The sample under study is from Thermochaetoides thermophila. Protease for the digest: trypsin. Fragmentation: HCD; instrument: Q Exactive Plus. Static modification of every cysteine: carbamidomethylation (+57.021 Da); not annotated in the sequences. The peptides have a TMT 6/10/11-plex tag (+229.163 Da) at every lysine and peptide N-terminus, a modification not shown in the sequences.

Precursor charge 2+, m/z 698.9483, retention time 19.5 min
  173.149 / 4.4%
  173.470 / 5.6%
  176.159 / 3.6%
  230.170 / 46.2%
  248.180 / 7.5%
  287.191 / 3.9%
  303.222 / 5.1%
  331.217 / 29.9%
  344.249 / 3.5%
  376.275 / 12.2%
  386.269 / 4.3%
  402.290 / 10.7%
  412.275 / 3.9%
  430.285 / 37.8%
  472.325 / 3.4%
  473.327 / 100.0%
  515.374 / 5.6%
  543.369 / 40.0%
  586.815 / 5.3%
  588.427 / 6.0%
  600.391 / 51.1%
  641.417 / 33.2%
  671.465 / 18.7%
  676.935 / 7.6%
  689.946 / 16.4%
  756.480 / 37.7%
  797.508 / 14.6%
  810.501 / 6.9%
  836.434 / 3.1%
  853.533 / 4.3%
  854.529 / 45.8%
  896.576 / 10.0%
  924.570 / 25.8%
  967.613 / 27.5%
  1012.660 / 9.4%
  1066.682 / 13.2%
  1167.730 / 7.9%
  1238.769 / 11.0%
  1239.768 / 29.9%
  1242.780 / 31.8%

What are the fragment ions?
y1 (376.275), y2 (473.327), y4 (641.417), y6 (797.508), y7 (854.529), y8 (967.613), y9 (1066.682), b1 (331.217), b2 (430.285), b3 (543.369), b4 (600.391), b6 (756.480), b7 (853.533), b8 (924.570), b2-H2O (412.275), a1 (303.222), a2 (402.290), a3 (515.374), a8 (896.576), p-H2O++ (689.946), intact tag (230.170)

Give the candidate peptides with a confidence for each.
* TVLGVGPAPK [confident]

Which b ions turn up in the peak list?
b1, b2, b3, b4, b6, b7 and b8.

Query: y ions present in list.
y1, y2, y4, y6, y7, y8 and y9.